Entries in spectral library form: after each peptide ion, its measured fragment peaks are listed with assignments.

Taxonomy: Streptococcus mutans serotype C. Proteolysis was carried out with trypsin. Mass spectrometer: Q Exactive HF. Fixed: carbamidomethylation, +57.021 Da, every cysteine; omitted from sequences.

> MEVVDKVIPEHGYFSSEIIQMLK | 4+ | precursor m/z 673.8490
188.074 [139]
197.128 [106]
199.180 [164]
201.123 [115]
215.997 [999]
217.136 [138]
228.133 [148]
233.094 [222] = a(2)
242.149 [211] = IQ internal
251.150 [104]
254.427 [104]
260.196 [183] = y(2)
261.090 [601] = b(2)
283.685 [122]
303.681 [682]
325.186 [366]
333.187 [172]
355.235 [107] = IIQ internal
360.157 [580] = b(3)
373.189 [133] = IQM internal
391.235 [443] = y(3)
396.224 [341]
432.253 [165]
502.266 [175] = y(4)-NH3
519.294 [431] = y(4)
533.301 [483]
584.243 [147] = PEHGY internal
620.371 [160]
623.303 [116]
632.385 [976]
633.379 [126]
637.399 [212]
648.333 [199]
667.833 [185] = b(12)^2+
668.346 [147]
685.820 [134]
713.327 [121]
742.361 [155]
745.460 [390] = y(6)
749.372 [397] = b(13)^2+
801.411 [388] = b(7)
844.389 [128]
856.896 [126]
878.414 [145]
914.498 [427] = b(8)
949.471 [137]
971.443 [481]
974.450 [166] = b(17)^2+
993.437 [185]
Match probability: 0.99